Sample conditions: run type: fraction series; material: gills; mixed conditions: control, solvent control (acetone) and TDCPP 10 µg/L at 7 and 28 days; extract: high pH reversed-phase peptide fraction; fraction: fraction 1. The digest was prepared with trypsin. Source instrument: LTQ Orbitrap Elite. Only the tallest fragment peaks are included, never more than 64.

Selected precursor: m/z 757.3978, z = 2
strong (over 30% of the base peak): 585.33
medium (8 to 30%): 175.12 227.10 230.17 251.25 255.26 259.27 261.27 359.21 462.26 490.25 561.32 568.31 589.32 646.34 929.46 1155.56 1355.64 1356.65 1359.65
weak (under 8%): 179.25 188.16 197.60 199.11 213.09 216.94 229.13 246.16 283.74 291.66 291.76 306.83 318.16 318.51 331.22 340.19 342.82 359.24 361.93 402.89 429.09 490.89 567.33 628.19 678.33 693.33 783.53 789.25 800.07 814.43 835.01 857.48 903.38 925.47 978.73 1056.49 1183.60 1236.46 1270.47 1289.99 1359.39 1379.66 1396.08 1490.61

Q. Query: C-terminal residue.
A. Arginine, R.

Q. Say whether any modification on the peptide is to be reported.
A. Yes, the peptide is modified: a TMT 6/10/11-plex tag on the N-terminus.

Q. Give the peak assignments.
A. {"y1": 175.12, "y2": 246.16, "y3": 359.24, "y5": 585.33, "y9": 925.47, "b1": 359.21, "b2": 490.25, "b3": 589.32, "b4": 646.34, "b6": 814.43, "b7": 929.46, "b9": 1155.56, "y2-NH3": 229.13, "y5-H2O": 567.33, "y5-NH3": 568.31, "a1": 331.22, "a2": 462.26, "a3": 561.32, "internal PE-CO": 199.11, "internal DP": 213.09, "internal PE": 227.10, "internal PEI": 340.19, "whole tag": 230.17}

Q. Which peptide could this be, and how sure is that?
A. [TMT6plex]-EMVGPADPEIAR
Est. probability: 0.99

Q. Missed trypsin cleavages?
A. Count: 0.